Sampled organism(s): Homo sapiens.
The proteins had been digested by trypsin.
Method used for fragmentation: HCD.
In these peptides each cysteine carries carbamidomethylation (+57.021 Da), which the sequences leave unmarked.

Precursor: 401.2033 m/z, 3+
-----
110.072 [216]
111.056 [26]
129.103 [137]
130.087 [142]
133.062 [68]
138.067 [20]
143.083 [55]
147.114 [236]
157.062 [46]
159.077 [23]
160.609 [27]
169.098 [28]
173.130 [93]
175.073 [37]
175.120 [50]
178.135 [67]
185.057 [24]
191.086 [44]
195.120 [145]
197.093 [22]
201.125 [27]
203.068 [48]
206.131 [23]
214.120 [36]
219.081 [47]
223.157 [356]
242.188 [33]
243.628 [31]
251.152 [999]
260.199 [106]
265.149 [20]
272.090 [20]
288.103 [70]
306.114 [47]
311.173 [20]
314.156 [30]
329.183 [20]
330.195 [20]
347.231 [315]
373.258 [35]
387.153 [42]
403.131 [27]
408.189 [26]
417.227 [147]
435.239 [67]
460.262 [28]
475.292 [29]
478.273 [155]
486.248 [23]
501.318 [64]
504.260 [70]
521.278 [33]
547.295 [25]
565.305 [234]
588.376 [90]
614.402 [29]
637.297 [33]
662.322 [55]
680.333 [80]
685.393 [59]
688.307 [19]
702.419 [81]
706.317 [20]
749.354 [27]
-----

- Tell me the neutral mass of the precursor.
  1200.588 Da, calculated as (m/z − 1.00728) × 3.

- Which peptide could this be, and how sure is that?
  HLPSSDSMSLK (prob. 0.99)

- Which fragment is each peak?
  y1: 147.11
y2: 260.20
y3: 347.23
y4: 478.27
y5: 565.31
y6: 680.33
b2: 251.15
b4: 435.24
b6: 637.30
y1-H2O: 129.10
y1-NH3: 130.09
y2-H2O: 242.19
y4-H2O: 460.26
y5-H2O: 547.30
y6-H2O: 662.32
y7-H2O: 749.35
b3-H2O: 330.20
b4-H2O: 417.23
b5-H2O: 504.26
b7-H2O: 706.32
a2: 223.16
internal SS-H2O: 157.06
internal SL-CO: 173.13
internal SS: 175.07
internal SD-H2O: 185.06
internal SM-CO: 191.09
internal SL: 201.13
internal SD: 203.07
internal SM: 219.08
internal SMS-H2O: 288.10
internal SMS: 306.11
internal PSSD: 387.15
immonium H: 110.07

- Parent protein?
  Signal recognition particle subunit SRP72 (SRP72, O76094), residues 505 to 515.